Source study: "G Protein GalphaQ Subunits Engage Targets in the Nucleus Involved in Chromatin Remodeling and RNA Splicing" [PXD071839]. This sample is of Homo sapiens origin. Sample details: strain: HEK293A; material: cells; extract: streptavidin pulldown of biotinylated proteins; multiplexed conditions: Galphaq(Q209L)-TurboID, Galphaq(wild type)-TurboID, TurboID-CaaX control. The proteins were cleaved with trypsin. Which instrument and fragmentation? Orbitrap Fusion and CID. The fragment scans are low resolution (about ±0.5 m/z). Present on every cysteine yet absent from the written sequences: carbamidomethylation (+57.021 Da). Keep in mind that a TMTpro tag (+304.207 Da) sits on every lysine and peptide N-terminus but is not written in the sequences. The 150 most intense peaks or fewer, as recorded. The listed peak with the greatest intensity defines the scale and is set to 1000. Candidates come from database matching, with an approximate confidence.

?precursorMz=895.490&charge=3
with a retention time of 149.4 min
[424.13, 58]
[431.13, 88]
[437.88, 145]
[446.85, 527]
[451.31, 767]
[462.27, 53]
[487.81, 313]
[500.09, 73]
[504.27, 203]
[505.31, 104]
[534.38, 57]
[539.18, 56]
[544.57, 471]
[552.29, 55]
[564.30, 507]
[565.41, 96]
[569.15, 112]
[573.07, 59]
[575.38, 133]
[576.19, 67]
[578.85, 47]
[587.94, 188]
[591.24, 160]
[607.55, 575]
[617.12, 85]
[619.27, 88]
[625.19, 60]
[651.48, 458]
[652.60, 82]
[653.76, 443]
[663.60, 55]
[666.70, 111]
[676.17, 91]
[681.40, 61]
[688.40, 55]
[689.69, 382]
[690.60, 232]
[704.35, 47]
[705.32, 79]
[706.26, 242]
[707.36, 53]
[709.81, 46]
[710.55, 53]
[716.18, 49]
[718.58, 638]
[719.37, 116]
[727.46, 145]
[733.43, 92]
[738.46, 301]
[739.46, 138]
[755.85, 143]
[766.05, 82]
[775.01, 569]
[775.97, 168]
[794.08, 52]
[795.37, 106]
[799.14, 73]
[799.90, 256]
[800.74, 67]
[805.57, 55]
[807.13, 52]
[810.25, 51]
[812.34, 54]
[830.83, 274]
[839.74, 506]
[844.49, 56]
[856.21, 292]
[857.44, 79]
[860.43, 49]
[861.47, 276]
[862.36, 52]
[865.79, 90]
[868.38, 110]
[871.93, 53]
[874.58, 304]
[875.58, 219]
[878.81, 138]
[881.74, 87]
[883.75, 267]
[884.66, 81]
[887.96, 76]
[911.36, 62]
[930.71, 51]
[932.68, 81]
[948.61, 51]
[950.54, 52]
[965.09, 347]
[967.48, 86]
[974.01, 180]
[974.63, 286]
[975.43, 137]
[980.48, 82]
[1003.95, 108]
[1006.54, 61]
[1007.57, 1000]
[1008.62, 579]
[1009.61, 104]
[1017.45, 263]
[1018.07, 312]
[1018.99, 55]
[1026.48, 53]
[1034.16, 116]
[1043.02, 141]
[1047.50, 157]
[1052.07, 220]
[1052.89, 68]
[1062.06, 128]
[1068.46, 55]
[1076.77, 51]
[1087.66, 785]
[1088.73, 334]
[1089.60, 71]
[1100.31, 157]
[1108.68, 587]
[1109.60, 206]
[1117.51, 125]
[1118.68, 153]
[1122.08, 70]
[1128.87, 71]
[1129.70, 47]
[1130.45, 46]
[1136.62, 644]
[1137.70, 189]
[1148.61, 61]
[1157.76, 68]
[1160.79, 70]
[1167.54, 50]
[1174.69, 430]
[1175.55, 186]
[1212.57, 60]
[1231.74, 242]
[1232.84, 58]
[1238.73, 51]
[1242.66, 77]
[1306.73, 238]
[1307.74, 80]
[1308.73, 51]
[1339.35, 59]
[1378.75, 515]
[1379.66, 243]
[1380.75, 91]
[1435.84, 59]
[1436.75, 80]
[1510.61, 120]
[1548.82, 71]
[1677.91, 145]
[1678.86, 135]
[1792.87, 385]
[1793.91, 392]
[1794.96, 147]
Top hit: AELDQLLSGFGLEDPGSSLK
ID confidence: confident, 99%
Molecular formula: C107[13C]14H196N24[15N]4O39
Calculated monoisotopic mass: 2683.4566 Da
Share of listed intensity explained: 64%
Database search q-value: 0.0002
Identified fragments: {"446.85": "y6^2", "451.31": "y1", "504.27": "y7^2", "564.30": "y2", "565.41": "y2 M+1", "651.48": "y3", "652.60": "y3 M+1", "653.76": "y10^2", "689.69": "b10^2", "718.58": "b11^2", "727.46": "y11^2", "733.43": "b4", "738.46": "y4", "739.46": "y4 M+1", "755.85": "y12^2", "766.05": "b12-18^2", "775.01": "b12^2", "795.37": "y5", "799.90": "y13^2", "839.74": "b13^2", "844.49": "b5-17", "856.21": "y14^2", "861.47": "b5", "862.36": "b5 M+1", "874.58": "y6-18", "875.58": "y6-18 M+1", "887.96": "b14-18^2", "965.09": "b16-18^2", "974.01": "b16^2", "974.63": "b6", "975.43": "b6 M+1", "1007.57": "y7", "1008.62": "y7 M+1", "1017.45": "b17^2", "1034.16": "y17^2", "1052.07": "b18-18^2", "1087.66": "b7", "1088.73": "b7 M+1", "1108.68": "b19-18^2", "1117.51": "b19^2", "1136.62": "y8", "1137.70": "y8 M+1", "1174.69": "b8", "1175.55": "b8 M+1", "1231.74": "b9", "1232.84": "b9 M+1", "1306.73": "y10", "1307.74": "y10 M+1", "1378.75": "b10", "1379.66": "b10 M+1", "1435.84": "b11", "1436.75": "y11-17", "1548.82": "b12", "1677.91": "b13", "1678.86": "b13 M+1", "1792.87": "b14", "1793.91": "b14 M+1"}